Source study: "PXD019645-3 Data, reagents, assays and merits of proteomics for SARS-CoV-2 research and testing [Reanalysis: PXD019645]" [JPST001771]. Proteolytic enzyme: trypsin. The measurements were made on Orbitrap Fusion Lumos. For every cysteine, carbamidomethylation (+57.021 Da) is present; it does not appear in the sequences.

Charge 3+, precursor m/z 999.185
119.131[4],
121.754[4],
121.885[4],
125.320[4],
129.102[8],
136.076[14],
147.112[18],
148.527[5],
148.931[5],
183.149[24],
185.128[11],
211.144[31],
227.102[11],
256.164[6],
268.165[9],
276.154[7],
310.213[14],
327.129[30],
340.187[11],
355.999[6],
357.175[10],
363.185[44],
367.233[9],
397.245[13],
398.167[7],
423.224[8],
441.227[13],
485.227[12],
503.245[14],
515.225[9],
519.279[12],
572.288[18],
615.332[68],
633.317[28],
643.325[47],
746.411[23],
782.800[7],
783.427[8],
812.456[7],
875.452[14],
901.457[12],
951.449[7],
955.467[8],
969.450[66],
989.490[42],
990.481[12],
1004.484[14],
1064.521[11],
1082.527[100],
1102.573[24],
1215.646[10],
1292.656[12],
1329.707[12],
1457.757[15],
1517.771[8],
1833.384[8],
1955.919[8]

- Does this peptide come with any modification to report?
  None.

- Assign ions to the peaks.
  129.10: y1-H2O, 147.11: y1, 183.15: internal IP-CO, 211.14: internal IP, 268.17: internal VAP, 276.15: y2, 310.21: internal PLV, 327.13: internal PND, 357.18: internal INE, 363.19: y3, 397.25: internal PLVS, 398.17: internal APND, 485.23: b9++, 515.23: internal PCSVA, 519.28: y5, 572.29: b5, 615.33: a6, 633.32: y6, 643.33: b6, 746.41: y7, 875.45: y8, 951.45: b9-H2O, 969.45: b9, 989.49: y9, 1064.52: b10-H2O, 1082.53: b10, 1102.57: y10, 1215.65: y11, 1292.66: b12, 1329.71: y12, 1517.77: y14

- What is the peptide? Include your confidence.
  KPCSVAPNDIPLVSSTNLINEINGVSEK
Assignment confidence: 0.99